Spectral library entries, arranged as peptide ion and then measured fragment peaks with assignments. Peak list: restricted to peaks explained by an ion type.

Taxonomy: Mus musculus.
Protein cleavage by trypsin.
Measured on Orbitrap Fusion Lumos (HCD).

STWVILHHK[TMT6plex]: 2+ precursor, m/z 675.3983
159.09 499 imm. W
161.09 16 a2
213.16 18 internal VI
223.16 20 internal LH-28
230.17 175 intact tag
247.13 17 internal HH-28
251.15 54 internal LH
258.16 74 internal WV-28
260.14 15 internal TW-28
275.13 66 internal HH
286.16 83 internal WV
288.13 34 internal TW
357.16 427 b3-18
364.23 44 internal ILH
375.17 289 b3
376.28 541 y1
382.24 44 y4^2+
387.20 29 internal TWV
399.24 28 internal WVI
438.78 50 y5^2+
446.24 57 a4
456.22 57 b4-18
474.23 261 b4
488.32 34 y6^2+
495.32 37 y2-18
513.33 999 y2
559.32 25 a5
569.31 30 b5-18
581.36 16 y7^2+
587.32 67 b5
650.39 475 y3
763.48 292 y4
837.46 21 b7
876.56 221 y5
975.63 72 y6
1161.71 20 y7
Estimated probability: 99%

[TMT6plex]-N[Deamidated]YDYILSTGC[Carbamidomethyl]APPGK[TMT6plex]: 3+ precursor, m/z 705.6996
133.04 57 imm. C(cam)
136.08 81 imm. Y
171.08 47 internal ST-18
189.09 36 internal ST
201.12 40 internal LS
230.17 269 intact tag
252.13 34 internal PPG
265.68 271 y3^2+
266.15 26 internal APP
314.21 347 y4^2+
345.20 299 b1
376.28 311 y1
433.30 317 y2
530.35 804 y3
623.29 426 b3
627.40 999 y4
698.44 104 y5
758.36 82 a4
786.35 770 b4
858.47 31 y6
871.44 120 a5
899.43 693 b5
915.49 48 y7
984.52 46 a6
1012.52 235 b6
1013.52 245 b6 isotope
1081.54 64 b7-18
1099.55 45 b7
Estimated probability: 99%

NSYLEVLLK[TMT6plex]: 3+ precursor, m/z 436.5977
136.08 295 imm. Y
174.09 46 a2
184.07 19 b2-18
201.12 21 internal EV-28
202.08 83 b2
215.14 27 internal LE-28
223.11 52 internal SY-28
229.12 15 internal EV
230.17 139 intact tag
243.13 97 internal LE
249.16 101 internal YL-28
251.10 44 internal SY
277.15 74 internal YL
337.15 25 a3
342.20 25 internal LEV
346.18 23 internal SYL-18
347.14 115 b3-18
348.12 56 b3-17
359.25 26 y1-17
364.19 27 internal SYL
365.15 310 b3
376.28 999 y1
406.20 45 internal YLE
460.22 16 b4-18
461.20 27 b4-17
478.23 54 b4
489.36 885 y2
493.23 14 internal SYLE
579.28 13 a5
589.26 22 b5-18
590.25 17 b5-17
602.44 156 y3
607.27 32 b5
701.51 29 y4
Estimated probability: 99%

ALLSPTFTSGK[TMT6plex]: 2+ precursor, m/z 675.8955
120.08 104 imm. F
157.10 57 internal SP-28
157.13 417 a2
171.11 135 internal PT-28
173.13 41 internal LS-28
181.10 132 internal PT-18
185.09 65 internal SP
185.13 445 b2
199.11 150 internal PT
201.12 148 internal LS
221.13 104 internal TF-28
227.18 24 internal LL
230.17 241 intact tag
231.11 27 internal TF-18
249.12 60 internal TF
268.13 71 internal SPT-18
280.20 26 b3-18
286.14 59 internal SPT
298.21 123 b3
314.21 39 internal LLS
328.17 98 internal PTF-18
346.18 40 internal PTF
375.72 28 y5-18^2+
376.28 151 y1
385.24 44 b4
426.24 44 y6-18^2+
433.30 457 y2
447.22 23 internal PTFT
474.77 25 y7-18^2+
483.78 66 y7^2+
502.32 24 y3-18
520.33 790 y3
534.26 22 internal PTFTS
603.37 48 y4-18
621.38 999 y4
750.43 49 y5-18
768.45 694 y5
851.48 74 y6-18
869.49 426 y6
948.53 72 y7-18
966.55 871 y7
1035.57 47 y8-18
1053.58 242 y8
1166.66 53 y9
Estimated probability: 99%

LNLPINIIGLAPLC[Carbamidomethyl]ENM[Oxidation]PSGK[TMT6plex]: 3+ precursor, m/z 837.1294
133.04 29 imm. C(cam)
183.15 135 internal LP-28
200.14 51 a2
211.11 26 b2-17
211.14 105 internal LP
228.13 195 b2
230.17 79 intact tag
262.09 41 internal NM[Oxidation]
290.08 44 internal C[Carbamidomethyl]E
309.19 29 y4^2+
325.19 241 internal NLP
341.22 56 b3
371.18 80 internal PLC[Carbamidomethyl]
376.28 59 y1
398.24 21 internal NIIG
404.12 68 internal C[Carbamidomethyl]EN
410.28 68 a4
421.24 22 b4-17
433.30 152 y2
438.27 177 b4
500.22 54 internal PLC[Carbamidomethyl]E
520.33 180 y3
523.36 41 a5
534.33 23 b5-17
551.16 22 internal C[Carbamidomethyl]ENM[Oxidation]
551.36 58 b5
599.37 35 y4-18
608.38 29 internal PINIIG
614.26 52 internal PLC[Carbamidomethyl]EN
617.38 999 y4
648.37 33 b6-17
657.34 34 y10-64^2+
665.40 47 b6
689.34 25 y10^2+
700.42 87 y5-64
761.30 48 internal PLC[Carbamidomethyl]ENM[Oxidation]
761.46 28 b7-17
764.42 45 y5
778.48 46 b7
814.46 77 y6-64
878.46 34 y6
943.50 59 y7-64
948.59 25 b9
1007.50 21 y7
1103.53 56 y8-64
1167.53 23 y8
1313.67 53 y10-64
Estimated probability: 99%